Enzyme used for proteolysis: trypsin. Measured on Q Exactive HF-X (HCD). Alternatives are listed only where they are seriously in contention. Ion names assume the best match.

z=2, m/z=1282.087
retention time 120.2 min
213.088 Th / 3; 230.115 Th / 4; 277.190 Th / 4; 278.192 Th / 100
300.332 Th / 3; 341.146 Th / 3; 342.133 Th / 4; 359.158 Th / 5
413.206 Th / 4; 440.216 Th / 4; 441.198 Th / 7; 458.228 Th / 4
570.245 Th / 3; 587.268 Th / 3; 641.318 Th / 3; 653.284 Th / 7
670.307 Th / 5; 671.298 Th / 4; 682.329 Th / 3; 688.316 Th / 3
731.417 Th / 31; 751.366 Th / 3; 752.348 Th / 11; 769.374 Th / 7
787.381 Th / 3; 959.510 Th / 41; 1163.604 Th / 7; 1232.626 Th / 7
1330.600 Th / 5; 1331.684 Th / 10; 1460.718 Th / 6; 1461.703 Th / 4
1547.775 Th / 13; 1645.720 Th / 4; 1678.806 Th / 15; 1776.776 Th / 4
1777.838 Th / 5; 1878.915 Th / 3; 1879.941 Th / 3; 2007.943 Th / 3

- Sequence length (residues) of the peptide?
  The peptide has 22 residues.

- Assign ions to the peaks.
  y_2 (278.192) | y_8 (959.510) | y_6 (731.417) | y_15-H3PO4 (1678.806) | y_14-H3PO4 (1547.775) | y_12-H3PO4 (1331.684) | y_10 (1163.604) | y_11-H3PO4 (1232.626) | b_4-NH3 (441.198) | b_7-H2O (769.374) | y_13-H3PO4 (1460.718) | b_6-H2O (670.307) | b_3 (359.158) | y_11 (1330.600) | y_14 (1645.720) | y_15 (1776.776) | b_2 (230.115) | b_6-NH3 (671.298) | b_4-H2O (440.216) | b_3-NH3 (342.133) | b_4 (458.228) | y_17-H3PO4 (1878.915) | y_18-H3PO4 (2007.943) | b_6 (688.316) | b_2-NH3 (213.088) | b_5 (587.268) | b_3-H2O (341.146) | internal PMPQLD (682.329) | b_7 (787.381) | b_5-NH3 (570.245)

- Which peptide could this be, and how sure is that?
  #1 QTEVETVMSEVS(ph)GFPMPQLDPR(+6) 99%